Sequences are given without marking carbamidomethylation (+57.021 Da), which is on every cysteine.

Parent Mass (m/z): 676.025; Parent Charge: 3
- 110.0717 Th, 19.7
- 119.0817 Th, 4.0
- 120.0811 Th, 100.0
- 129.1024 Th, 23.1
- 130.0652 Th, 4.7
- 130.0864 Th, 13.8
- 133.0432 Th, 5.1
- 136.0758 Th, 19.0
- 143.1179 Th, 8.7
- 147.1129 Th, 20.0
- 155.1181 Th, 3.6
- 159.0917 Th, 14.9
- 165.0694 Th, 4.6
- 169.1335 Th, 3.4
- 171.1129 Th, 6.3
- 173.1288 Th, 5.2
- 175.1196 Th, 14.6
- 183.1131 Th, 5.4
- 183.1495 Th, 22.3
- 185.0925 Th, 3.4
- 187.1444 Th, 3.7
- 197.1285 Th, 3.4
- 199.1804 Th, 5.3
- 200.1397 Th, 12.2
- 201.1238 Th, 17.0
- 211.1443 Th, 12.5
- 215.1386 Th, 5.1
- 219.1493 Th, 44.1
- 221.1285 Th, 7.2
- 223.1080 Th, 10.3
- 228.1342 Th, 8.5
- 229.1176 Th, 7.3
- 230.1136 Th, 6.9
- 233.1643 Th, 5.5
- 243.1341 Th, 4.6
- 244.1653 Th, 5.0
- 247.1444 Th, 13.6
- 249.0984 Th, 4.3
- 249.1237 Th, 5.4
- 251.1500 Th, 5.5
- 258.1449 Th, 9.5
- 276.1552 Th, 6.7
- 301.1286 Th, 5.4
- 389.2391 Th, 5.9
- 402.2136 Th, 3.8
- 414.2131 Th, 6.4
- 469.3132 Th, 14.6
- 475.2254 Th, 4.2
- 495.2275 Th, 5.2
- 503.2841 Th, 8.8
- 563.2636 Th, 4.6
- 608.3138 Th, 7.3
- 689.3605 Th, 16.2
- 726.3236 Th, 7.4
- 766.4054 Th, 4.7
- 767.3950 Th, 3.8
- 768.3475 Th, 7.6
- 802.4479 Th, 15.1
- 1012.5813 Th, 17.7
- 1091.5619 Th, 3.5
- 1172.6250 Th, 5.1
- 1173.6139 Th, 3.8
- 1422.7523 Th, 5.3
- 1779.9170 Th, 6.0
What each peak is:
120.0811 F immonium
219.1493 a2
129.1024 y1-H2O
183.1495 int. PI-CO
147.1129 y1
110.0717 H immonium
1012.5813 y8
689.3605 y5
802.4479 y6
159.0917 W immonium
130.0864 y1-NH3
247.1444 b2
211.1443 int. PI
200.1397 int. NL-CO
258.1449 y2-H2O
503.2841 y4
228.1342 int. NL
221.1285 int. FT-CO
230.1136 int. TQ
276.1552 y2
414.2131 int. LWN
1779.9170 y14
389.2391 y3
251.1500 int. HL
249.1237 int. FT
301.1286 int. WN
1422.7523 y11
495.2275 int. TQQH
1172.6250 y9
133.0432 C(cam) immonium
215.1386 int. LE-CO
243.1341 int. LE
767.3950 y12-NH3²⁺
Proposed sequence: VFTQQHLCPILWNLEK - 99%
PTMs: only the fixed ones
Molecular formula: C94H144N24O24S
Calculated monoisotopic mass: 2025.0506 Da
Intensity explained: 69%
Bond coverage: 10 of 15
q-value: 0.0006
Measured neutral mass: 2025.053 Da

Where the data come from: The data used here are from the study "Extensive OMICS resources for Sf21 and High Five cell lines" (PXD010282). The study's record names Spodoptera frugiperda and Trichoplusia ni. Proteins were proteolysed with trypsin. These are deconvoluted peaks, so an ion of higher charge, the precursor included, can appear at its 1+ m/z.